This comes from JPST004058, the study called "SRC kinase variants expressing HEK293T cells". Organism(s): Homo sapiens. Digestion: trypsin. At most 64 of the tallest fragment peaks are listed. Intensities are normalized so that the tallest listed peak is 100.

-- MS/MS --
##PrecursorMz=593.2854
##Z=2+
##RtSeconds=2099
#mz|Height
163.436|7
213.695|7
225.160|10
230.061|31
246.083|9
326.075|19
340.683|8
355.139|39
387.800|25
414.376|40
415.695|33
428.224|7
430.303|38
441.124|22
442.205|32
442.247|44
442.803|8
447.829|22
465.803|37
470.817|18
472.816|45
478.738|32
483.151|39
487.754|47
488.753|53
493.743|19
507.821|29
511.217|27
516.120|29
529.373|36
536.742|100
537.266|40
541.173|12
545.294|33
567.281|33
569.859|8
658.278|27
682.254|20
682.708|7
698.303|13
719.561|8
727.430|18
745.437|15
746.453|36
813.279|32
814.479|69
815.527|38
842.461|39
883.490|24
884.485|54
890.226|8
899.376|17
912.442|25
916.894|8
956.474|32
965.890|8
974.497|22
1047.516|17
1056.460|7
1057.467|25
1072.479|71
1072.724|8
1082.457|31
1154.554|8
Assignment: LC[Carbamidomethyl]S[Phospho]SEVGLLK (0.55); else LC[Carbamidomethyl]SS[Phospho]EVGLLK (0.45)
The site of the modification is ambiguous.
Explained peaks under the best match:
m/z 536.742: y9^2
m/z 1072.479: y9
m/z 814.479: y8-98
m/z 487.754: y9-98^2
m/z 483.151: int S[Phospho]SEV
m/z 430.303: y4
m/z 529.373: y5
m/z 813.279: b7
m/z 658.278: b6-98
m/z 912.442: y8
m/z 974.497: y9-98
m/z 441.124: b3
m/z 727.430: y7-18
m/z 745.437: y7